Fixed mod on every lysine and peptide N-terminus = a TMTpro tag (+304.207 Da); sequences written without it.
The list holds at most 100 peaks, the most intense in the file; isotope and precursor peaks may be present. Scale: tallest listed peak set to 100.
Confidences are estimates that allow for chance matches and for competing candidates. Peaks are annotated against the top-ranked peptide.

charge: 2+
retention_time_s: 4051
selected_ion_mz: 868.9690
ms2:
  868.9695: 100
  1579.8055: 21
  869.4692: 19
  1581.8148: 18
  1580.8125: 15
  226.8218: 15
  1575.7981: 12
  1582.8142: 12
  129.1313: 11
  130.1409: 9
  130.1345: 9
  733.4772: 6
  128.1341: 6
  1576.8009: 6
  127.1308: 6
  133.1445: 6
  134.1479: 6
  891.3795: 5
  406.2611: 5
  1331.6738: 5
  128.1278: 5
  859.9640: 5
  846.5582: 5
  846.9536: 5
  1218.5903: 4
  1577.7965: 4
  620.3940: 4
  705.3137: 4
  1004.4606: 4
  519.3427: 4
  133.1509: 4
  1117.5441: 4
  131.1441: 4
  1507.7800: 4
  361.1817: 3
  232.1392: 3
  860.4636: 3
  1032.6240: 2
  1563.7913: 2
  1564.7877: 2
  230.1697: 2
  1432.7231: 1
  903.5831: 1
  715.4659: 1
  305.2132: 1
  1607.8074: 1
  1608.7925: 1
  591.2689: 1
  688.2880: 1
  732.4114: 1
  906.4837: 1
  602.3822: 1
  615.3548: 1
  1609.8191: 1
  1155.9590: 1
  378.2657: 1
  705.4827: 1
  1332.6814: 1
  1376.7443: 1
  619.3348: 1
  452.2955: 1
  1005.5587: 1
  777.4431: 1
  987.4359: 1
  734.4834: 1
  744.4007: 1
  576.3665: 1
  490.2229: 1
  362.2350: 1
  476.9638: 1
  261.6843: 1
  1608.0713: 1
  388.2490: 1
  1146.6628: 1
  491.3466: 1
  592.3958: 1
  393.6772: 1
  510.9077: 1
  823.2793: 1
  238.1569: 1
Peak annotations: [(127.1308, "reporter"), (128.1278, "reporter"), (128.1341, "reporter"), (129.1313, "reporter"), (130.1345, "reporter"), (130.1409, "reporter"), (131.1441, "reporter"), (133.1445, "reporter"), (133.1509, "reporter"), (134.1479, "reporter"), (232.1392, "y(2)"), (305.2132, "cleaved tag"), (361.1817, "y(3)"), (378.2657, "a(1)"), (406.2611, "b(1)"), (490.2229, "y(4)"), (491.3466, "a(2)"), (519.3427, "b(2)"), (591.2689, "y(5)"), (592.3958, "a(3)"), (602.3822, "b(3)-H2O"), (620.3940, "b(3)"), (688.2880, "y(6)-NH3"), (705.3137, "y(6)"), (705.4827, "a(4)"), (715.4659, "b(4)-H2O"), (733.4772, "b(4)"), (734.4834, "b(4) 13C"), (846.5582, "b(5)"), (859.9640, "prec-H2O++"), (860.4636, "prec-H2O++ 13C"), (868.9695, "prec++"), (869.4692, "prec++ 13C"), (891.3795, "y(8)"), (903.5831, "b(6)"), (987.4359, "y(9)-NH3"), (1004.4606, "y(9)"), (1032.6240, "b(7)"), (1117.5441, "y(10)"), (1146.6628, "b(8)"), (1218.5903, "y(11)"), (1331.6738, "y(12)"), (1332.6814, "y(12) 13C"), (1376.7443, "b(10)")]
Candidate: TLTLLGENTEEGR
Confidence in the match: 99%
Other candidates: none close
Modified residues: only the fixed ones | Molecular formula: C67[13C]7H126N18[15N]2O27 | Matched intensity: 66% | Bond coverage: 11 of 12 | Measured neutral mass: 1735.923 Da

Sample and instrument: The peptides come from proteins digested with trypsin. Instrument used: Orbitrap Fusion Lumos.